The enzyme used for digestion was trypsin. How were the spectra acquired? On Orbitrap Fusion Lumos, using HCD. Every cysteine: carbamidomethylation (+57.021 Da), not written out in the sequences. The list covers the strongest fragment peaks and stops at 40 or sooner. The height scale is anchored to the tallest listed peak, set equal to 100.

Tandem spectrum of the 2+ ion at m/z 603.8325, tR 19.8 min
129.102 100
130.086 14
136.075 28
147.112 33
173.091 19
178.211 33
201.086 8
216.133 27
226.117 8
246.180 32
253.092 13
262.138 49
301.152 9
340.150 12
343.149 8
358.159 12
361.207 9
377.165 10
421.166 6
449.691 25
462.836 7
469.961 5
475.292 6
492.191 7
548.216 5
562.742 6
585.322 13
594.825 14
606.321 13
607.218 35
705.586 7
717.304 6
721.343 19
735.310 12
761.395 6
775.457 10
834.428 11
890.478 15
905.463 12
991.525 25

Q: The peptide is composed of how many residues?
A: Peptide length = 11 residues.

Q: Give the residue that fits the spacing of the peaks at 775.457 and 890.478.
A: For a gap of 115.021, the match is aspartate (D), with residue mass 115.027.

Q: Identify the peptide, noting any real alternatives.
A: SKTDISDITVK, probability 99%

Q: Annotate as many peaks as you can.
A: 129.102 (y1-H2O); 130.086 (y1-NH3); 147.112 (y1); 216.133 (b2); 246.180 (y2); 594.825 (precursor-H2O^2); 775.457 (y7); 890.478 (y8); 991.525 (y9)

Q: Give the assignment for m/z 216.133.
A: You are looking at b2 at m/z 216.133, which corresponds to the first 2 residues (SK), charge 1+.